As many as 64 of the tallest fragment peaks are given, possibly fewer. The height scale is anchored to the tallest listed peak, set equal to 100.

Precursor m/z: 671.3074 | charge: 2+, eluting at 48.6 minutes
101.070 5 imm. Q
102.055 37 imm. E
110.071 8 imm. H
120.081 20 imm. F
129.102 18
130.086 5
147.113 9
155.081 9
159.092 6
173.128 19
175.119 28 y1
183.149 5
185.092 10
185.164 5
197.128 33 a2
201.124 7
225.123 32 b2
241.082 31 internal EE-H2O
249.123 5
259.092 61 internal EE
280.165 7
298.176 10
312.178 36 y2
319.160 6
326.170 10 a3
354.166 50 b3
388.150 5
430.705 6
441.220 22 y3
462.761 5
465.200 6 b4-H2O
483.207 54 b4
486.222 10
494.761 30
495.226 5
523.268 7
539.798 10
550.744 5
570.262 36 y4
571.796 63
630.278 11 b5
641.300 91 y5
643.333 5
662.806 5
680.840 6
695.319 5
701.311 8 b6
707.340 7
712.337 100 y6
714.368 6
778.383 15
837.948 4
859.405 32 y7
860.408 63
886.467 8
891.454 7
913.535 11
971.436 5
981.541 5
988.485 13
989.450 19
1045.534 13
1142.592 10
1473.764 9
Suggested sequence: (pyro)-QLEEFAAEEHR
Posterior probability: 0.99
Other possibilities: -
Formula: C58H84N16O21
Error: +0.4 ppm
Explained intensity: 60%
Bond coverage: 9 of 10
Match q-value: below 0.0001
Protein: Structural maintenance of chromosomes protein (SMACR_01999, A0A8S8ZS30)
Protein's organism: Sordaria macrospora
Precursor neutral mass: 1340.600 Da
Residues whose order the peaks leave open: Q1-L2

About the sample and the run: This sample is of Sordaria macrospora origin. Sample details: strain: R19027 (wild type); genotype: wild type; genome: PRJNA391581; material: mycelium; time: 7 days; medium: BMM liquid medium; method: trypsin digestion, pH 8. The enzyme used for digestion was trypsin.